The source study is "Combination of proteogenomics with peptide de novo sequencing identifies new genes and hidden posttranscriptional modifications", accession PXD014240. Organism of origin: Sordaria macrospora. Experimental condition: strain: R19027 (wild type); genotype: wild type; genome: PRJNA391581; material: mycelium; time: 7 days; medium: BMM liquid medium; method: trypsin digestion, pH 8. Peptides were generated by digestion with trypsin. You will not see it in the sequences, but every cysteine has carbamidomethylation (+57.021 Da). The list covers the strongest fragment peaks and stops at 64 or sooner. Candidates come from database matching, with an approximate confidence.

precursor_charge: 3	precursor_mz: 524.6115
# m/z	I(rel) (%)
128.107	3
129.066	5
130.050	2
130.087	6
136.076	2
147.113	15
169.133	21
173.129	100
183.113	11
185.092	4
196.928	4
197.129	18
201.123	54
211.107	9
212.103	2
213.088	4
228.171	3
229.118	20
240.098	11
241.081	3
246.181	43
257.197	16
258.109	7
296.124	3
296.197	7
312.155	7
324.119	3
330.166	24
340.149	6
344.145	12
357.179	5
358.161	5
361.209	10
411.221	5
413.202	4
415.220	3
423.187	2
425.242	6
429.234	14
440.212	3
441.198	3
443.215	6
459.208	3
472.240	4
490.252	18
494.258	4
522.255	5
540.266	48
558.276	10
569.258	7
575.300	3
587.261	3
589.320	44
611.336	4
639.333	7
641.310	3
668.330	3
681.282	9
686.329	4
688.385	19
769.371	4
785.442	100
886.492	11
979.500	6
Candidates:
* TVEVEQTPVVEDVK (confidence 0.99)
Modified residues: none; Intensity explained: 86%; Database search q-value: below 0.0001; From protein: Uncharacterized protein (SMACR_03978, A0A8S9A0S3); Order taken from the database: T1-V2
Assignments:
a(2) 173.129
y(7) 785.442
b(2) 201.123
b(5)-H2O 540.266
y(5) 589.320
y(2) 246.181
b(3) 330.166
int PV-CO 169.133
int VE 229.118
y(6) 688.385
y(4) 490.252
int PV 197.129
y(1) 147.113
b(4) 429.234
int VED 344.145
b(2)-H2O 183.113
int EQ-H2O 240.098
y(8) 886.492
b(5) 558.276
y(3) 361.209
int VE-H2O 211.107
int PVV 296.197
int EQ 258.109
b(3)-H2O 312.155
int PVVEDV 639.333
int EVE-H2O 340.149
int PVVE 425.242
int VVED 443.215
y(1)-NH3 130.087
int EVE 358.161
b(4)-H2O 411.221
int VEQ 357.179
y(4)-H2O 472.240
b(6) 686.329
b(7)-H2O 769.371
y(2)-H2O 228.171
b(6)-H2O 668.330